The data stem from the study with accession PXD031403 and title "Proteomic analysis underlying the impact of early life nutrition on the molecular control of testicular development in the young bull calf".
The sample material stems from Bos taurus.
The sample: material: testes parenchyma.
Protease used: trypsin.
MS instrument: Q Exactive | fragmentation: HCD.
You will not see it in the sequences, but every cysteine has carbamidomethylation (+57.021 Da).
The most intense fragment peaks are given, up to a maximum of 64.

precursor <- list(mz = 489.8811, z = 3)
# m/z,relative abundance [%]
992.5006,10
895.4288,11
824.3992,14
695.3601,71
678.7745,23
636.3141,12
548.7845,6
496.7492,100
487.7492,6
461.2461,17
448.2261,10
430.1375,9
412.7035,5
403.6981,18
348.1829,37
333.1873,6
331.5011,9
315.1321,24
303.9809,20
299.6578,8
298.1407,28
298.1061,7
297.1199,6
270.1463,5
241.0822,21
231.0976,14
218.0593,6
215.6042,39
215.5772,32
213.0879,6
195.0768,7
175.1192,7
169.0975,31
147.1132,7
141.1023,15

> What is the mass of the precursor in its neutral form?
Neutral mass: 1466.621 Da; formula: (m/z − 1.00728) × 3.

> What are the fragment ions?
y_1 (175.1192); y_3 (333.1873); y_4 (461.2461); y_5++ (299.6578); y_6 (695.3601); y_6++ (348.1829); y_7 (824.3992); y_7++ (412.7035); y_8 (895.4288); y_8++ (448.2261); y_9 (992.5006); y_9++ (496.7492); y_7-H2O++ (403.6981); y_9-H2O++ (487.7492); b_2-H2O (241.0822); b_3-H2O (298.1061); a_2 (231.0976); int. PA-CO (141.1023); int. PA (169.0975); int. GC (218.0593); int. PAE (298.1407)

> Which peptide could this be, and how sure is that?
EEGCPAEPHQASR, 0.99

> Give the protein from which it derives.
Biotinidase (BTD, A6QQ07), residues 27 to 39.

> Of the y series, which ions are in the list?
y1, y3, y4, y5, y6, y7, y8 and y9.

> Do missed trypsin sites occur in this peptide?
There are none.

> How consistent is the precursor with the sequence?
m/z (calc) = 489.8809; error = +0.4 ppm.